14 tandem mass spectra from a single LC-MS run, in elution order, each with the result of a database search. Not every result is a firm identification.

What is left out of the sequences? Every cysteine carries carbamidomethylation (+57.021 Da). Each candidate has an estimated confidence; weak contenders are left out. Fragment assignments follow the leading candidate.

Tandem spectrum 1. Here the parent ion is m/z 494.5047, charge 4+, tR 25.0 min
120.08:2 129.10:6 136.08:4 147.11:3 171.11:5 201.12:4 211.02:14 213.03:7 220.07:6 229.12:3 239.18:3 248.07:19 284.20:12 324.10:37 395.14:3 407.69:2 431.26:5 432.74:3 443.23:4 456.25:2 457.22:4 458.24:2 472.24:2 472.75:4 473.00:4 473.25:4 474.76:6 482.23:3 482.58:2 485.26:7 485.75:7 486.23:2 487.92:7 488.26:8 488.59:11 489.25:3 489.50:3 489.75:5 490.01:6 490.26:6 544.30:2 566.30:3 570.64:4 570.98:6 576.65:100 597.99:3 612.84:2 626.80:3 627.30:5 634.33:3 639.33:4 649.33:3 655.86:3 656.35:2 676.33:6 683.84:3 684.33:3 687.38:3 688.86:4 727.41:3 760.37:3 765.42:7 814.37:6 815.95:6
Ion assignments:
ion	m/z
y1	147.11
y7^2	431.26
y11^2	687.38
y13^2	765.42
y14^2	815.95
y14^3	544.30
y15^3	576.65
y15^4	432.74
y16^4	472.75
b2	248.07
y1-H2O	129.10
a2	220.07
int. PTGVFH	639.33
imm(F)	120.08
y16^4 13C	473.00
Proposed sequence: SCPTGVFHLDVKHNHVK
Chance of being right: 0.90
Calculated mass: 1973.9894 Da
Precursor mass error: +0.1 ppm
Intensity explained: 41%
Order not fixed by the main ion series: G5-V6, F7-D10, V11-V16

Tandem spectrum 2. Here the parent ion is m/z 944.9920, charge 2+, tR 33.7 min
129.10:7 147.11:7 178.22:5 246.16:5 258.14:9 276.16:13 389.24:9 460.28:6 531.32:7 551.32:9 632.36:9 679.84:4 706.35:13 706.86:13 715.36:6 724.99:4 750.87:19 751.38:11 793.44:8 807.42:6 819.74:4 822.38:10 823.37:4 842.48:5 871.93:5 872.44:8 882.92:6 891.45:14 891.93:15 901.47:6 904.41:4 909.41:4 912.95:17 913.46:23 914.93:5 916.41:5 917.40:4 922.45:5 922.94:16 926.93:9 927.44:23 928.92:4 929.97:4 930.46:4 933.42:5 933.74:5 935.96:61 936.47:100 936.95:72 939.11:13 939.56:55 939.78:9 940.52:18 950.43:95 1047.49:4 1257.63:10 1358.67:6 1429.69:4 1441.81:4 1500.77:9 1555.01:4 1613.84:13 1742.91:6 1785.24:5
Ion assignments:
ion	m/z
y1	147.11
y2	276.16
y3	389.24
y4	460.28
y5	531.32
y6	632.36
y8	842.48
y9	939.56
b7	822.38
b8	950.43
b9	1047.49
b11	1257.63
b12	1358.67
b12^2	679.84
b13	1429.69
b13^2	715.36
b14	1500.77
b14^2	750.87
b15	1613.84
b15^2	807.42
b16^2	871.93
y1-H2O	129.10
y2-H2O	258.14
b8-NH3	933.42
b13-H2O^2	706.35
parent-NH3^2	936.47
int. PPLTAA	551.32
b13-H2O^2 13C	706.86
Proposed sequence: NSSRDVYQPPLTAAIEK
Chance of being right: 0.99
Calculated mass: 1887.9690 Da
Precursor mass error: +0.2 ppm
Intensity explained: 53%
Order not fixed by the main ion series: N1-Y7, P10-L11

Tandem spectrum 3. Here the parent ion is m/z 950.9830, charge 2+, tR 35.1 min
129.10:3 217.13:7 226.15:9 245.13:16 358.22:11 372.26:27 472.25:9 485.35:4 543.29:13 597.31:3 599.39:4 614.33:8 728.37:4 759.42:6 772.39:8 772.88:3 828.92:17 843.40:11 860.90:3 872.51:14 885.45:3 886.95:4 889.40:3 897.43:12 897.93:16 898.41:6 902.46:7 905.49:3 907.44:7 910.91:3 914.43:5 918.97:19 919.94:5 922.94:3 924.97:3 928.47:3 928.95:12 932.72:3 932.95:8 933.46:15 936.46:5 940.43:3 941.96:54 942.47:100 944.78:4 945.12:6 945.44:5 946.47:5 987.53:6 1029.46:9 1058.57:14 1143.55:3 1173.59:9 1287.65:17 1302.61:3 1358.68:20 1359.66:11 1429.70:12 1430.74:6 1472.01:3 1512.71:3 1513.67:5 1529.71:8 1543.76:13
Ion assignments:
ion	m/z
y3	372.26
y4	485.35
y5	599.39
y6	759.42
y7	872.51
y8	987.53
y9	1058.57
y10	1173.59
y11	1287.65
y12	1358.68
y13	1429.70
y14	1543.76
y14^2	772.39
y15^2	828.92
y16^2	902.46
b2	245.13
b3	358.22
b4	472.25
b5	543.29
b6	614.33
b7	728.37
b8	843.40
b9	914.43
b10	1029.46
b14	1529.71
y1-H2O	129.10
b6-NH3	597.31
b9-NH3	897.43
a2	217.13
parent-NH3^2	942.47
int. PK	226.15
Proposed sequence: PFLNAANDADLCNLPKK
Chance of being right: 0.99
Calculated mass: 1899.9513 Da
Precursor mass error: +0.1 ppm
Intensity explained: 63%
Order not fixed by the main ion series: P15-K17

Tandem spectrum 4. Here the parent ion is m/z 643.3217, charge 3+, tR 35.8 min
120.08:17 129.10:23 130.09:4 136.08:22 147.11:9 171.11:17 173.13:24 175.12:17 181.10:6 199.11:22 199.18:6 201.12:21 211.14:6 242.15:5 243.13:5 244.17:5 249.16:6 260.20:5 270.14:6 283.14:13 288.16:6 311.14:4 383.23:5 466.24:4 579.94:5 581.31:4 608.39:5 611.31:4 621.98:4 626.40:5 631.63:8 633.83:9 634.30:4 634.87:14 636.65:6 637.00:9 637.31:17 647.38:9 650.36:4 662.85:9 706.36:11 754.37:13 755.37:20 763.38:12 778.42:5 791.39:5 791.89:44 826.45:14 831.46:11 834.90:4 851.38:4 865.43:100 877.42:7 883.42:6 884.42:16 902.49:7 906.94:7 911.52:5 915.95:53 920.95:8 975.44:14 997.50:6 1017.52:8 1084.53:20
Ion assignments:
ion	m/z
y1	175.12
y10^2	581.31
y11^2	662.85
y12^2	706.36
y13^2	763.38
y14^2	791.89
y15^2	865.43
y16^2	915.95
b2	199.11
b16^2	877.42
y16-H2O^2	906.94
b2-H2O	181.10
a2	171.11
parent-H2O^3	637.31
int. SL-CO	173.13
int. SL	201.12
imm(F)	120.08
imm(Y)	136.08
Proposed sequence: PTFGNSYSLVTDRSLDR
Chance of being right: 0.99
Calculated mass: 1926.9436 Da
Precursor mass error: -0.1 ppm
Intensity explained: 53%
Order not fixed by the main ion series: S8-D16

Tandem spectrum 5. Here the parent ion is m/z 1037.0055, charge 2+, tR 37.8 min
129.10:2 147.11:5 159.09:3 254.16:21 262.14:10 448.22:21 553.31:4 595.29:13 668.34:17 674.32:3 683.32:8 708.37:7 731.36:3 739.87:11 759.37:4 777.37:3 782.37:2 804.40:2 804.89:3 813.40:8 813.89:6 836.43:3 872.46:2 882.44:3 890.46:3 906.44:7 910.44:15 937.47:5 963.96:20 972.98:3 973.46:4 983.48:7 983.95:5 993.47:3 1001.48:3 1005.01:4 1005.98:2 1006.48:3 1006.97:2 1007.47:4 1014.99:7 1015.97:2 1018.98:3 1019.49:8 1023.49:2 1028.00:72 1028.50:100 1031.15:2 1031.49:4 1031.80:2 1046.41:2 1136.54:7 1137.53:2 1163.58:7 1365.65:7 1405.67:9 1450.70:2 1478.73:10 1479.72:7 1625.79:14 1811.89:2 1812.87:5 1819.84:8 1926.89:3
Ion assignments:
ion	m/z
y1	147.11
y2	262.14
y3	448.22
y4	595.29
y5	708.37
y6	836.43
y7	937.47
y9	1163.58
y11	1405.67
y15	1819.84
b2	254.16
b5	553.31
b6	668.34
b7	782.37
b8	910.44
b9	1007.47
b10	1136.54
b12	1365.65
b12^2	683.32
b13	1478.73
b13^2	739.87
b14	1625.79
b14^2	813.40
b15	1811.89
b15^2	906.44
b16	1926.89
b16^2	963.96
y1-H2O	129.10
b12-H2O^2	674.32
b13-NH3^2	731.36
b14-H2O^2	804.40
b14-NH3^2	804.89
a8	882.44
parent-H2O^2	1028.00
parent-NH3^2	1028.50
imm(W)	159.09
Proposed sequence: RPLGEDNQPETQLFWDK
Chance of being right: 0.95
Calculated mass: 2071.9963 Da
Precursor mass error: +0.1 ppm
Intensity explained: 81%
Order not fixed by the main ion series: R1-P2, L3-E5

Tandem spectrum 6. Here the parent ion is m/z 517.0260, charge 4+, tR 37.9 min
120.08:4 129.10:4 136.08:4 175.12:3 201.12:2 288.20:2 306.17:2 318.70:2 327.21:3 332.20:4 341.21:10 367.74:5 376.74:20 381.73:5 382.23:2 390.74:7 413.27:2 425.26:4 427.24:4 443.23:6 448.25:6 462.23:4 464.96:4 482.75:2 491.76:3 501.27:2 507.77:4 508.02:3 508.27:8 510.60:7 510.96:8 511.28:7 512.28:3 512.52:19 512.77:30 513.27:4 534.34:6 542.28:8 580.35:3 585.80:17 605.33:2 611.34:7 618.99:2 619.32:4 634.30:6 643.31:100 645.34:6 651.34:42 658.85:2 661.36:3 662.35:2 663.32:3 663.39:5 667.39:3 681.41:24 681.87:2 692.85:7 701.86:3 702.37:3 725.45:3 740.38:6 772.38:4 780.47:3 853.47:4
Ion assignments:
ion	m/z
y1	175.12
y2	288.20
y3	425.26
y4	611.34
y4^2	306.17
y5	740.38
y6	853.47
y6^2	427.24
y8^2	542.28
y9^2	585.80
y10^2	643.31
y11^2	692.85
y11^3	462.23
y15^3	618.99
y16^3	651.34
b5	580.35
b6	681.41
b6^2	341.21
b7	780.47
b7^2	390.74
b8^2	448.25
b9^2	491.76
y10-H2O^2	634.30
b6-H2O	663.39
b6-H2O^2	332.20
b7-H2O^2	381.73
b7-NH3^2	382.23
parent-H2O^4	512.52
parent-NH3^4	512.77
int. TV	201.12
int. PRVNTV	667.39
y15^3 13C	619.32
Proposed sequence: LPRVNTVDSTELEWHIR
Chance of being right: 0.99
Calculated mass: 2064.0752 Da
Precursor mass error: -0.2 ppm
Intensity explained: 71%
Order not fixed by the main ion series: R3-N5, T10-E11

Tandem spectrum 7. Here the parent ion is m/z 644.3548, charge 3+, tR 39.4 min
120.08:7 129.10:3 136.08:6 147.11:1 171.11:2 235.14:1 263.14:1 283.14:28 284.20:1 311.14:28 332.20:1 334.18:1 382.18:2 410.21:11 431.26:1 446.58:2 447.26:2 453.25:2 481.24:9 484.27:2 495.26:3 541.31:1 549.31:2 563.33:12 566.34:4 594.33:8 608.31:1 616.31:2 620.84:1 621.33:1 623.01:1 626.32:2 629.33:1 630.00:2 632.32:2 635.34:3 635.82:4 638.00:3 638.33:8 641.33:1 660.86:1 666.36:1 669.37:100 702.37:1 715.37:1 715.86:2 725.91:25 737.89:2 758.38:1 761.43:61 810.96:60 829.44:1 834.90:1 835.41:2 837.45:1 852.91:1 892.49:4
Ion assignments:
ion	m/z
y10^2	563.33
y11^2	620.84
y12^2	669.37
y13^2	725.91
y14^2	761.43
y15^2	810.96
y16^2	892.49
b2	311.14
b3	410.21
b4	481.24
b5	594.33
y12-NH3^2	660.86
a2	283.14
a4	453.25
a5	566.34
int. VA	171.11
int. YV-CO	235.14
int. YV	263.14
int. VAL	284.20
int. YVA	334.18
int. YVAL	447.26
imm(F)	120.08
imm(Y)	136.08
y11^2 13C	621.33
Proposed sequence: FYVALPDSPARGQILQR
Chance of being right: 0.90
Calculated mass: 1930.0425 Da
Precursor mass error: +0.0 ppm
Intensity explained: 86%
Order not fixed by the main ion series: S8-R17

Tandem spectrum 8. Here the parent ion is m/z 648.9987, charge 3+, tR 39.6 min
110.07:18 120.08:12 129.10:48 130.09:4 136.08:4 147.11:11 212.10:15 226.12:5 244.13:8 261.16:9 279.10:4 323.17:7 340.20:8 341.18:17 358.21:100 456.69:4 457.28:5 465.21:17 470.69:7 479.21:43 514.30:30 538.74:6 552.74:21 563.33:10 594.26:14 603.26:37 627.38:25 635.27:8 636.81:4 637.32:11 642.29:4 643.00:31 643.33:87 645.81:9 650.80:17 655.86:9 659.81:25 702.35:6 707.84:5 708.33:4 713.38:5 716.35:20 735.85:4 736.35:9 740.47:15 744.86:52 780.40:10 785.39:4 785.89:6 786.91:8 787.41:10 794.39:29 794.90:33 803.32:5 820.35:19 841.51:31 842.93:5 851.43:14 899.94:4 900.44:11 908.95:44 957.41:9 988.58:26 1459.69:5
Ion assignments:
ion	m/z
y1	147.11
y2	261.16
y3	358.21
y4	457.28
y5	514.30
y6	627.38
y7	740.47
y8	841.51
y9	988.58
y10^2	563.33
y12^2	655.86
y13^2	713.38
y14^2	786.91
y15^2	851.43
y16^2	908.95
b2	244.13
b5	635.27
b7	820.35
b8	957.41
b8^2	479.21
b9^2	552.74
b10^2	603.26
b11^2	659.81
b12^2	716.35
b13^2	744.86
b14^2	794.39
b15^2	842.93
b16^2	899.94
y1-H2O	129.10
y1-NH3	130.09
y3-H2O	340.20
y3-NH3	341.18
y16-NH3^2	900.44
b2-H2O	226.12
b7-NH3	803.32
b8-NH3^2	470.69
b10-H2O^2	594.26
b11-H2O^2	650.80
b12-NH3^2	707.84
b13-H2O^2	735.85
b13-NH3^2	736.35
b14-H2O^2	785.39
b14-NH3^2	785.89
parent-H2O^3	643.00
parent-NH3^3	643.33
int. PN	212.10
imm(H)	110.07
imm(F)	120.08
y14^2 13C	787.41
b14^2 13C	794.90
Proposed sequence: KDEFDNAHFTLLGVPNK
Chance of being right: 0.99
Calculated mass: 1943.9741 Da
Precursor mass error: +0.1 ppm
Intensity explained: 91%
Order not fixed by the main ion series: N6-A7

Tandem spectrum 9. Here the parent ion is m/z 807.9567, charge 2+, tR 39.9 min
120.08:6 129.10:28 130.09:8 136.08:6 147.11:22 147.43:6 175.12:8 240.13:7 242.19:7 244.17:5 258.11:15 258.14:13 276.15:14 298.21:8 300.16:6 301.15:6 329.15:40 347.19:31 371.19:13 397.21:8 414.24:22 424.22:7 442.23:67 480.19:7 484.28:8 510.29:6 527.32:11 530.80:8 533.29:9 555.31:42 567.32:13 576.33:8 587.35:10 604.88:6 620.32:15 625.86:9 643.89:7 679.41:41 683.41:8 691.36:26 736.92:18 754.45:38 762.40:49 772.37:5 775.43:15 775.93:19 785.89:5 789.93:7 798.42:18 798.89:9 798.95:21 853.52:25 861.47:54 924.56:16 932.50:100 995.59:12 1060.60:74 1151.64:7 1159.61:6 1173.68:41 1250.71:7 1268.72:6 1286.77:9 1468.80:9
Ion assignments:
ion	m/z
y1	147.11
y2	276.15
y3	347.19
y5	533.29
y6	620.32
y7	691.36
y8	762.40
y9	861.47
y10	932.50
y11	1060.60
y11^2	530.80
y12	1173.68
y12^2	587.35
y13	1286.77
y13^2	643.89
y14^2	679.41
y15^2	736.92
b3	258.11
b4	329.15
b5	442.23
b6	555.31
b7	683.41
b8	754.45
b9	853.52
b10	924.56
b11	995.59
b14	1268.72
b16	1468.80
y1-H2O	129.10
y1-NH3	130.09
y2-H2O	258.14
b5-H2O	424.22
b13-H2O	1151.64
b13-H2O^2	576.33
b14-H2O	1250.71
b14-H2O^2	625.86
a4	301.15
a5	414.24
a6	527.32
parent-H2O^2	798.95
int. LK	242.19
int. ALL	298.21
int. DAL	300.16
int. ADAL	371.19
Proposed sequence: AADALLKAVAASSVAEK
Chance of being right: 0.99
Calculated mass: 1613.8988 Da
Precursor mass error: +0.0 ppm
Intensity explained: 85%
Order not fixed by the main ion series: S13-V14

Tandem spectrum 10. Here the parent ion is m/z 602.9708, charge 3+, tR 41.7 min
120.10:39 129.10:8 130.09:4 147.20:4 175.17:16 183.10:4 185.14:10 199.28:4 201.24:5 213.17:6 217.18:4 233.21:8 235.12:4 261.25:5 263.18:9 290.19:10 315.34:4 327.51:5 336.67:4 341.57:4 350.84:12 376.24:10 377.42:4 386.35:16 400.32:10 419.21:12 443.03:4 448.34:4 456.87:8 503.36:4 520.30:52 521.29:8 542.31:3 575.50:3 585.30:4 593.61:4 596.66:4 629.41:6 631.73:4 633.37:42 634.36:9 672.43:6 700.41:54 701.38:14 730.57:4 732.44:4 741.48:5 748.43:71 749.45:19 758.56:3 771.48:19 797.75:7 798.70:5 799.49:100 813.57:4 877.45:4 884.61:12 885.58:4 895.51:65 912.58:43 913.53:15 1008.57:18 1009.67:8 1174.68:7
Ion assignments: none
Proposed sequence: AGERGASAVLFDITEDR
Chance of being right: 0.60
Other contenders: something unlisted, probability 0.40

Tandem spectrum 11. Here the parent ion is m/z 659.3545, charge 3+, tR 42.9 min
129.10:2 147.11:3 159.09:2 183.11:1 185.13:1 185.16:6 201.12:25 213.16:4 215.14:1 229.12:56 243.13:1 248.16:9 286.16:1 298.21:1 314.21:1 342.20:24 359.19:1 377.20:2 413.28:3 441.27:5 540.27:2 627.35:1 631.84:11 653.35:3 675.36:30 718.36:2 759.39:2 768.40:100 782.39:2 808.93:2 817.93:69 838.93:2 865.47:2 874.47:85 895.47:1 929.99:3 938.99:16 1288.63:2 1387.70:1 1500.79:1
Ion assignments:
ion	m/z
y1	147.11
y2	248.16
y3	377.20
y4	540.27
y5	653.35
y6	782.39
y11^2	631.84
y12^2	675.36
y13^2	768.40
y14^2	817.93
y15^2	874.47
y16^2	938.99
b2	229.12
b3	342.20
b4	441.27
b5	627.35
y1-H2O	129.10
y3-H2O	359.19
y13-H2O^2	759.39
y14-H2O^2	808.93
y15-H2O^2	865.47
y16-H2O^2	929.99
a2	201.12
a3	314.21
a4	413.28
int. IV-CO	185.16
int. IV	213.16
int. EI-CO	215.14
int. EI	243.13
int. VW	286.16
imm(W)	159.09
Proposed sequence: VEIVWSPVRGAELYETK
Chance of being right: 0.99
Calculated mass: 1975.0415 Da
Precursor mass error: +0.1 ppm
Intensity explained: 98%
Order not fixed by the main ion series: P7-A11

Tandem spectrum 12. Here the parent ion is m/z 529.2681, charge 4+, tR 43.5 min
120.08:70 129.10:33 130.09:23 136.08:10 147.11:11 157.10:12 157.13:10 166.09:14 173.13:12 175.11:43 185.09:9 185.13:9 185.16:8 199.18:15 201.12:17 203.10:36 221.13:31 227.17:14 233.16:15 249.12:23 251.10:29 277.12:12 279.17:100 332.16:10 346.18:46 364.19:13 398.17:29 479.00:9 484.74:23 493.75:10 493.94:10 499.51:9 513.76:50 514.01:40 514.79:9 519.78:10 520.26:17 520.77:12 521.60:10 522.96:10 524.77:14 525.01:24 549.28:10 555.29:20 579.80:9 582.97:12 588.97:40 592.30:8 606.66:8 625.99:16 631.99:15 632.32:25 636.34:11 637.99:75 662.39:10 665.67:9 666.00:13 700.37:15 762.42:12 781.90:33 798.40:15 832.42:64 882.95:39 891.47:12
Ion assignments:
ion	m/z
y1	147.11
y9^2	579.80
y10^2	636.34
y11^2	700.37
y12^2	781.90
y12^3	521.60
y13^2	832.42
y13^3	555.29
y14^2	882.95
y14^3	588.97
y15^3	637.99
b2	203.10
y1-H2O	129.10
y1-NH3	130.09
b2-H2O	185.09
b3-H2O	332.16
a2	175.11
parent-H2O^4	524.77
parent-NH3^4	525.01
int. TF-CO	221.13
int. TF	249.12
int. FE	277.12
imm(F)	120.08
imm(Y)	136.08
Proposed sequence: TTFTTYQLHELERAFEK
Chance of being right: 0.99
Calculated mass: 2113.0480 Da
Precursor mass error: -2.2 ppm
Intensity explained: 48%
Order not fixed by the main ion series: H9-E16

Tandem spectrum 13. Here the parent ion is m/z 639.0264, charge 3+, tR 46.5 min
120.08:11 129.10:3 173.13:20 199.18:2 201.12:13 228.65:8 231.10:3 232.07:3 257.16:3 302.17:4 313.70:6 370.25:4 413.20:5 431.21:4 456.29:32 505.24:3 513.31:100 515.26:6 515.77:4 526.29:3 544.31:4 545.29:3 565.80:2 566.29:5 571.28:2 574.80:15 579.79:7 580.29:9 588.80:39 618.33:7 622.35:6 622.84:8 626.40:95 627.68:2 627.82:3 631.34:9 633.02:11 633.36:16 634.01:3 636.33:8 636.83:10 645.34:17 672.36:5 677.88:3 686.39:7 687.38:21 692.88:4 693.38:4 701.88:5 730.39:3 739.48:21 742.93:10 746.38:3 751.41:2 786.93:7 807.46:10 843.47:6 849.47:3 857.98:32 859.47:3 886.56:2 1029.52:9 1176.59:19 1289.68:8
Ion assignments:
ion	m/z
y4	456.29
y4^2	228.65
y5	513.31
y5^2	257.16
y6	626.40
y6^2	313.70
y7	739.48
y7^2	370.25
y12^2	686.39
y13^2	742.93
y14^2	807.46
y15^2	857.98
b2	201.12
b3	302.17
b4	431.21
b6	672.36
b9	1029.52
b10	1176.59
b10^2	588.80
b11	1289.68
b11^2	645.34
b12^2	701.88
b13^2	730.39
y12-NH3^2	677.88
y15-NH3^2	849.47
b4-H2O	413.20
b5-H2O	526.29
b10-H2O^2	579.79
b10-NH3^2	580.29
b11-H2O^2	636.33
b11-NH3^2	636.83
b12-H2O^2	692.88
a2	173.13
parent-H2O^3	633.02
int. TE	231.10
int. KDNF	505.24
imm(F)	120.08
parent-H2O^3 13C	633.36
b12-H2O^2 13C	693.38
Proposed sequence: SLTELQKDNFLLGPALR
Chance of being right: 0.99
Calculated mass: 1914.0575 Da
Precursor mass error: -0.0 ppm
Intensity explained: 81%
Order not fixed by the main ion series: S1-L2, K7-N9, P14-R17

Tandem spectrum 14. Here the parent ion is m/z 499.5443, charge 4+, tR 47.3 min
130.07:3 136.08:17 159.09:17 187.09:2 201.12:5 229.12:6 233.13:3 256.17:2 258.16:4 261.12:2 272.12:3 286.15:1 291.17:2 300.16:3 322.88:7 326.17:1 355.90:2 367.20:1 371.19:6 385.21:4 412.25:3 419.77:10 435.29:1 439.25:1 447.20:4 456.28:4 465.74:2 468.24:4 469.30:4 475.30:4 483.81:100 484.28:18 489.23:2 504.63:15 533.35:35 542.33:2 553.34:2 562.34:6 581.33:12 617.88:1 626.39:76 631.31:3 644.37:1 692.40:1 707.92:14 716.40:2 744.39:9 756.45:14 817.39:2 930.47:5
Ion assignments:
ion	m/z
y7^2	435.29
y8^2	483.81
y8^3	322.88
y9^2	533.35
y9^3	355.90
y10^2	626.39
y11^2	707.92
y12^2	756.45
y12^3	504.63
y13^3	542.33
b2	229.12
b3	300.16
b4	371.19
b5	484.28
b6	581.33
b7	744.39
b8	930.47
y8-NH3^2	475.30
y10-NH3^2	617.88
a2	201.12
a5	456.28
a6	553.34
a7	716.40
int. PY-CO	233.13
int. AAL	256.17
int. WV-CO	258.16
int. PY	261.12
int. EAA	272.12
int. WV	286.15
int. EAAL	385.21
int. PYW	447.20
imm(Y)	136.08
imm(W)	159.09
Proposed sequence: VEAALPYWVPLSLRPRK
Chance of being right: 0.99
Calculated mass: 1994.1466 Da
Precursor mass error: +0.8 ppm
Intensity explained: 89%
Order not fixed by the main ion series: V1-E2, L11-K17

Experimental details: Recorded for this sample: run type: standard. MS/MS fragmentation: HCD. Material: synthetic peptides.